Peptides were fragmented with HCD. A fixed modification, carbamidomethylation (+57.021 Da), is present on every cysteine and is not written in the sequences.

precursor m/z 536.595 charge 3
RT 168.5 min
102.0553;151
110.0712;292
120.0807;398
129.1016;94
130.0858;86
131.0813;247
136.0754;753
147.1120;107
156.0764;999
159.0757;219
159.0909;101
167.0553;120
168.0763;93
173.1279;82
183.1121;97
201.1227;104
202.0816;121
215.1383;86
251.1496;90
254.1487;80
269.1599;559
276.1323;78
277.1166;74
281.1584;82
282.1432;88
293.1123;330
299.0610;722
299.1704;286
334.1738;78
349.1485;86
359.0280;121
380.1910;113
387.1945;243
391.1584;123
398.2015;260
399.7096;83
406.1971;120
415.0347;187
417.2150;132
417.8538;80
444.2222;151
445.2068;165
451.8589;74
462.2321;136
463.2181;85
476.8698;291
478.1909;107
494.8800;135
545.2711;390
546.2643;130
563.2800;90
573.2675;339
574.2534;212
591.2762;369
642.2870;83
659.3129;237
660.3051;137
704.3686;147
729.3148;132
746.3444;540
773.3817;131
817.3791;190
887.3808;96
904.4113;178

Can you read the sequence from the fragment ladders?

Precursor m/z = 536.595, charge = 3+, neutral mass = 1606.763 Da.

The y ladder begins at 19.018 (water plus a proton) and is read from the C-terminus:
y1 156.0764: +137.0586 = H
y2 269.1599: +113.0835 = L/I
y3 398.2015: +129.0416 = E
y4 545.2711: +147.0696 = F
y5 659.3129: +114.0418 = N
y6 746.3444: +87.0315 = S
y7 817.3791: +71.0347 = A
y8 904.4113: +87.0322 = S
Beyond the last y ion, up to the whole peptide (MH+): 703.36 = a stretch that the mass alone does not identify

b-ion series, N-terminus onward, starting at 1.007 (a proton):
b 299.1704: +298.1631 = a stretch that the mass alone does not identify
b 462.2321: +163.0617 = Y
b 591.2762: +129.0441 = E

From b 591.2762, y 904.4113 and the neutral mass: 113.09 = L/I

Putting the steps together: [gap 298.1631]YELSASNFELH. This is not a full sequence. Mass does not tell L from I, so L stands for either.

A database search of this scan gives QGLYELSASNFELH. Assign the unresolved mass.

- QGL: calculated 298.164, observed 298.1631
Whole peptide: calculated 1606.763 Da, measured 1606.763.

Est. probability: 0.99
Fragment ions: 102.0553 = immonium E, 110.0712 = immonium H, 120.0807 = immonium F, 131.0813 = SA-28 internal, 136.0754 = immonium Y, 156.0764 = y1, 159.0757 = SA internal, 168.0763 = b2-18, 173.1279 = LS-28 internal, 183.1121 = LS-18 internal, 201.1227 = LS internal, 202.0816 = SN internal, 251.1496 = y2-18, 269.1599 = y2, 277.1166 = FE internal, 281.1584 = b3-18, 282.1432 = b3-17, 293.1123 = YE internal, 299.1704 = b3, 334.1738 = GLY internal, 349.1485 = SNF internal, 380.1910 = y3-18, 391.1584 = NFE internal, 398.2015 = y3, 406.1971 = LYE internal, 444.2222 = b4-18, 445.2068 = b4-17, 462.2321 = b4, 463.2181 = GLYE internal, 478.1909 = SNFE internal, 545.2711 = y4, 563.2800 = a5, 573.2675 = b5-18, 574.2534 = b5-17, 591.2762 = b5, 642.2870 = y5-17, 659.3129 = y5, 729.3148 = y6-17, 746.3444 = y6, 773.3817 = b7-18, 817.3791 = y7, 887.3808 = y8-17, 904.4113 = y8